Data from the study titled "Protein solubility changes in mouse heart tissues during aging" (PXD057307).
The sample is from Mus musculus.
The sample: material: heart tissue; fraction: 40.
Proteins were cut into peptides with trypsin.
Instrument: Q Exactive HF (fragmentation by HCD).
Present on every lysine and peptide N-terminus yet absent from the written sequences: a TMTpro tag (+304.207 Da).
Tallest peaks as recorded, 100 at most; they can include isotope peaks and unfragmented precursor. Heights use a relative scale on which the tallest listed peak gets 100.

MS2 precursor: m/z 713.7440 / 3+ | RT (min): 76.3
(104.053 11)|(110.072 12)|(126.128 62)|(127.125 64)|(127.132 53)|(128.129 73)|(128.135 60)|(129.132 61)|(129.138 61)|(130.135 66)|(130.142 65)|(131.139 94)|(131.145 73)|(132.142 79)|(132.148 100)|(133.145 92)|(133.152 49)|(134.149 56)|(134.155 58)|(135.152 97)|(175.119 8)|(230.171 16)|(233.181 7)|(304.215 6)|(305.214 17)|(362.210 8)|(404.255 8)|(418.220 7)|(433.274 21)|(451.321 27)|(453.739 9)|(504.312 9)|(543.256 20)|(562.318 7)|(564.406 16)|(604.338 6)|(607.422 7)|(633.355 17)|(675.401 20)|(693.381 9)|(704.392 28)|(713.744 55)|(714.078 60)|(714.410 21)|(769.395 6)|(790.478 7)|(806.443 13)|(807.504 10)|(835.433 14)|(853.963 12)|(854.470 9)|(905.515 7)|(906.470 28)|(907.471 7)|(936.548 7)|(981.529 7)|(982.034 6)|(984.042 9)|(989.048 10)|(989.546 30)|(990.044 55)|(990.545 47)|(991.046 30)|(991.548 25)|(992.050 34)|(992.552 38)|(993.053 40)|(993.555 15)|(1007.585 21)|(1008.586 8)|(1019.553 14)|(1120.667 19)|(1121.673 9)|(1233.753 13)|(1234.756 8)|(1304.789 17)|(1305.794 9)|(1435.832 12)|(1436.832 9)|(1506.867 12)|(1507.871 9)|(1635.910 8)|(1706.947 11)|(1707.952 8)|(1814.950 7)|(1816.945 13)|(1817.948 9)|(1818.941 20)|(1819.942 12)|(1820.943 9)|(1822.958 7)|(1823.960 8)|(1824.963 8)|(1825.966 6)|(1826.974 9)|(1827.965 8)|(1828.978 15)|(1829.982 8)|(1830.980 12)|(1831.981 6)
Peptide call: QAEAMALLAEAERK
Est. probability: 0.99
Modifications: only the fixed ones | Molecular formula: C80[13C]14H161N21[15N]4O28S | Precursor error: +4.1 ppm | Bond coverage: 12 of 13 | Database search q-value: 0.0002 | Protein: Alpha-soluble NSF attachment protein (Napa, Q9DB05) | Location: 7-20 | Species: Mus musculus
Fragment matches: 104.053 [Imm-M] | 126.128 [tag reporter] | 127.125 [tag reporter] | 127.132 [tag reporter] | 128.129 [tag reporter] | 128.135 [tag reporter] | 129.132 [tag reporter] | 129.138 [tag reporter] | 130.135 [tag reporter] | 130.142 [tag reporter] | 131.139 [tag reporter] | 131.145 [tag reporter] | 132.142 [tag reporter] | 132.148 [tag reporter] | 133.145 [tag reporter] | 133.152 [tag reporter] | 134.149 [tag reporter] | 134.155 [tag reporter] | 135.152 [tag reporter] | 304.215 [y2++] | 305.214 [tag ion] | 404.255 [y4++] | 433.274 [b1] | 451.321 [y1] | 504.312 [b2] | 607.422 [y2] | 633.355 [b3] | 704.392 [b4] | 713.744 [precursor+++] | 714.078 [precursor+++ isotope] | 714.410 [precursor+++ 2nd isotope] | 790.478 [y4-NH3] | 807.504 [y4] | 835.433 [b5] | 906.470 [b6] | 907.471 [b6 isotope] | 936.548 [y5] | 1007.585 [y6] | 1008.586 [y6 isotope] | 1019.553 [b7] | 1120.667 [y7] | 1121.673 [y7 isotope] | 1233.753 [y8] | 1234.756 [y8 isotope] | 1304.789 [y9] | 1305.794 [y9 isotope] | 1435.832 [y10] | 1436.832 [y10 isotope] | 1506.867 [y11] | 1507.871 [y11 isotope] | 1635.910 [y12] | 1706.947 [y13] | 1707.952 [y13 isotope]